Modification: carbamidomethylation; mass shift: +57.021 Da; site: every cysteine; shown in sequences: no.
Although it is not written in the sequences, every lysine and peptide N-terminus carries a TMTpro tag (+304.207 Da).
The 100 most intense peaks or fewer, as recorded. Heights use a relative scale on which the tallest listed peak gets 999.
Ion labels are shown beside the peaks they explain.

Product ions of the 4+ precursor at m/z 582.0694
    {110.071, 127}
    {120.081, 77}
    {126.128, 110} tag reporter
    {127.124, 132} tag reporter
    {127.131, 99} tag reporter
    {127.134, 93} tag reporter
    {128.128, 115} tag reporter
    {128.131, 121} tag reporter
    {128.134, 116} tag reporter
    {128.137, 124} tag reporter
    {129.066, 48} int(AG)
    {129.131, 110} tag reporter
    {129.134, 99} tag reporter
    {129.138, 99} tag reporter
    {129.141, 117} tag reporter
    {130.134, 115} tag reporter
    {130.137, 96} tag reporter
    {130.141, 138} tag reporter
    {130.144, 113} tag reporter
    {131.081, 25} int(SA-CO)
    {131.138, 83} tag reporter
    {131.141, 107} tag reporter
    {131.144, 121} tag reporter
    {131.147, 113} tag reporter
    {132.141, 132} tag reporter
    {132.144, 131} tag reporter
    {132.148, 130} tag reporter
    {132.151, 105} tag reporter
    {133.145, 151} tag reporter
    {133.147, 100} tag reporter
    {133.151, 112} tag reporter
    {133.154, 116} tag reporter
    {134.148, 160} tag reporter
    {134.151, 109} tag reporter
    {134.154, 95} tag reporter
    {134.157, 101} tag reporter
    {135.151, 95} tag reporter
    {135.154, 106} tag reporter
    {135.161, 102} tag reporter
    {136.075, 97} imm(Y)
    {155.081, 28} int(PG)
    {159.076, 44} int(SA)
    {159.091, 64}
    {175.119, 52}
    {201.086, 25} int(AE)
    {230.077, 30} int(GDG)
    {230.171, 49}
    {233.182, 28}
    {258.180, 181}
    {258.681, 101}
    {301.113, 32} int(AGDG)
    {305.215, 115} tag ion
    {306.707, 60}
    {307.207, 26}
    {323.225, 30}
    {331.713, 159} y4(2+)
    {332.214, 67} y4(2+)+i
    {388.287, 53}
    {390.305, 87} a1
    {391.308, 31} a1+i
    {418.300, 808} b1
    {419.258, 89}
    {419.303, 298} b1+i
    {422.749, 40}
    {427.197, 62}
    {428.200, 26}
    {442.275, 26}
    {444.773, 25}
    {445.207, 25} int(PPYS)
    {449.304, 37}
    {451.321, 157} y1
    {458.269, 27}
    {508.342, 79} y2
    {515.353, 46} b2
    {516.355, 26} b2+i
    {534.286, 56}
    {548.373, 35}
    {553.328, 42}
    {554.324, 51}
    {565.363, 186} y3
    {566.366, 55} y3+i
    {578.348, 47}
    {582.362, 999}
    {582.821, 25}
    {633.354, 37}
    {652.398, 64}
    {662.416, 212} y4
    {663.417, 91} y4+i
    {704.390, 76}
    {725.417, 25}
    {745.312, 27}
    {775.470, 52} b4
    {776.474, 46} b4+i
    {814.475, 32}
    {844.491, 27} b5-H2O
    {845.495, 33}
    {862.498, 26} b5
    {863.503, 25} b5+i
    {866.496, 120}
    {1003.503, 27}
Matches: {"LPPYSAGDGAELSTPGGK": 0.99}
Mass error: -1.0 ppm
Backbone bonds with an ion: 8 of 17
Protein's organism: Homo sapiens
Measured neutral mass: 2324.248 Da
Stretches of unproven order: P3-Y4, A6-T14

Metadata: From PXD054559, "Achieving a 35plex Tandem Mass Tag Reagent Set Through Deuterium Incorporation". Organism(s): Homo sapiens. Proteins were cut into peptides with trypsin. Note that fragmentation was by HCD.